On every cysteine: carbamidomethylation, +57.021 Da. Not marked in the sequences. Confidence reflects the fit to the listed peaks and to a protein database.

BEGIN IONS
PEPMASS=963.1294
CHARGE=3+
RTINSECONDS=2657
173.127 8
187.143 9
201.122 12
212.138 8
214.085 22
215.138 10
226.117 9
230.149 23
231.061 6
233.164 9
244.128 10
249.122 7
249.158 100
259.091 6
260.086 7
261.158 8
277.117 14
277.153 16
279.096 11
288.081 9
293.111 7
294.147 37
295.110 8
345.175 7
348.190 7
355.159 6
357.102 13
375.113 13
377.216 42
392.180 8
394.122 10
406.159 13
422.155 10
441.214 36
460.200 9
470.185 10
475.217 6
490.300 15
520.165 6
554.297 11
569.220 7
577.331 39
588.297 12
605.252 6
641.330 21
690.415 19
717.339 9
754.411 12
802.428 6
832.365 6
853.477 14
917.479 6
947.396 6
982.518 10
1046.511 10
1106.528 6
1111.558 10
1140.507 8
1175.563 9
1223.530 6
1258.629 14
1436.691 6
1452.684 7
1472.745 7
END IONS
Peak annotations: 294.147 = y2 +M[+15.9949]K; 441.214 = y3 +F; 554.297 = y4 +I; 641.330 = y5 +S; 754.411 = y6 +I; 917.479 = y7 +Y; 1046.511 = y8 +E; 1175.563 = y9 +E; 277.153 = b2 +IY; 392.180 = b3 +D; 1223.530 = b11; 1452.684 = b13 +KT; 230.149 = y2-64; 277.117 = y2-17; 377.216 = y3-64; 490.300 = y4-64; 577.331 = y5-64; 690.415 = y6-64; 853.477 = y7-64; 982.518 = y8-64; 1111.558 = y9-64; 1258.629 = y10-64; 249.158 = a2; 260.086 = int(DGS); 288.081 = int(DDG); 345.175 = int(TDK); 348.190 = int(SIF); 375.113 = int(DDGS); 394.122 = int(YDD); 406.159 = int(FEE); 422.155 = int(EEY); 460.200 = int(TDKD); 569.220 = int(FEEY)
Peptide call: IYDDGSLTDKDKTLFEEYISIFM[+15.9949]K (confident)
Modifications: oxidation on M23 | Calculated monoisotopic mass: 2886.3885 Da | Mass error: -7.7 ppm | Explained intensity: 68% | Cleavages seen: 12 of 23 | Species: Flavobacterium johnsoniae | Observed mass: 2886.366 Da

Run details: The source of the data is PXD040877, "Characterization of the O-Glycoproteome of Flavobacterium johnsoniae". Organism of origin: Flavobacterium johnsoniae UW101. Conditions of this sample: strain: UW101; material: soluble fraction; extract: SDS-PAGE gel bands, trypsin digest. Peptides were generated by digestion with trypsin. Analysis was carried out on Orbitrap Fusion Lumos.